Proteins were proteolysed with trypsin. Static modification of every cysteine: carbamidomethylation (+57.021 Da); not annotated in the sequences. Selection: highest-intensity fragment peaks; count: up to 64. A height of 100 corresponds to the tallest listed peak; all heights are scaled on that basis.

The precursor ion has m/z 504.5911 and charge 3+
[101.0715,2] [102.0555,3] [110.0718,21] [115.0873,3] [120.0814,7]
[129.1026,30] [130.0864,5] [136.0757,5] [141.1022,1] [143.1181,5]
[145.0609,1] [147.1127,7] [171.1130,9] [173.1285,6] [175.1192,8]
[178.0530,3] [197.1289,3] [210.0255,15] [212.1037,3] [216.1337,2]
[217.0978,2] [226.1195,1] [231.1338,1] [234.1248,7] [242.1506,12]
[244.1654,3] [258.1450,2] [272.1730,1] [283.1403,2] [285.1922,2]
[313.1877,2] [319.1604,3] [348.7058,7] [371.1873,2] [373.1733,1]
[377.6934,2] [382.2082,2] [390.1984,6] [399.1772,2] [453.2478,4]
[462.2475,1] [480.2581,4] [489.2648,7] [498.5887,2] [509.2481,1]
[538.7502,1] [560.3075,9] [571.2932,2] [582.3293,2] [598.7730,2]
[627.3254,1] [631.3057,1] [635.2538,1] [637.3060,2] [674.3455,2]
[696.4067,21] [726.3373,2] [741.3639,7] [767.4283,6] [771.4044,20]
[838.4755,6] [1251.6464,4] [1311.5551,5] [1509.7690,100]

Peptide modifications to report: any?
No modifications to list.

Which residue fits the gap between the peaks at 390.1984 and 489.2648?
Peak-to-peak difference 99.0664; matches valine (V), residue mass 99.0684.

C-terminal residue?
K = lysine.

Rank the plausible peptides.
NFHKVDPNAVNEK
Reliability: firm, 99%

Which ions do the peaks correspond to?
y1 147.11, y3 390.20, y4 489.26, y5 560.31, y6 674.35, y7 771.40, b3 399.18, b6 741.36, b6++ 371.19, y1-H2O 129.10, y1-NH3 130.09, y2-H2O 258.15, y3-NH3 373.17, y7-NH3++ 377.69, a2 234.12, p-H2O+++ 498.59, int PNA 283.14, int PNAV 382.21, int HKVD 480.26, E immonium 102.06, H immonium 110.07, F immonium 120.08